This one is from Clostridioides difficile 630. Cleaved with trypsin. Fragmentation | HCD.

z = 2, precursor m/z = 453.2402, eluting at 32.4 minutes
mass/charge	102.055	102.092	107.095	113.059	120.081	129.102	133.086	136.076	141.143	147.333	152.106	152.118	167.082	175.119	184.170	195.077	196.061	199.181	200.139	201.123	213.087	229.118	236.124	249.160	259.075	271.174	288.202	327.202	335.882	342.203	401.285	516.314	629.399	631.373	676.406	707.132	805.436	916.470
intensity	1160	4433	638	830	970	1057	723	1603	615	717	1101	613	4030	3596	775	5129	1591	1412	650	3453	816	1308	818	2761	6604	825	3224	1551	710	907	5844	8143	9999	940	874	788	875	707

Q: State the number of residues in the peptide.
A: Peptide length = 7 residues.

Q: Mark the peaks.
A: {"175.119": "y1+ +R", "288.202": "y2+ +L", "401.285": "y3+ +I", "516.314": "y4+ +D", "629.399": "y5+ +L", "271.174": "y2-NH3+", "213.087": "b2-CH4SO+", "259.075": "b2-H2O+", "102.055": "a1+", "201.123": "internal LD-CO", "229.118": "internal LD", "342.203": "internal LDI"}

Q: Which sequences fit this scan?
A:
1. EM[Oxidation]LDILR, probability 99%

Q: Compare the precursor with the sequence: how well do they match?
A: The theoretical value, m/z 453.2417, yields a relative error of -3.3 ppm.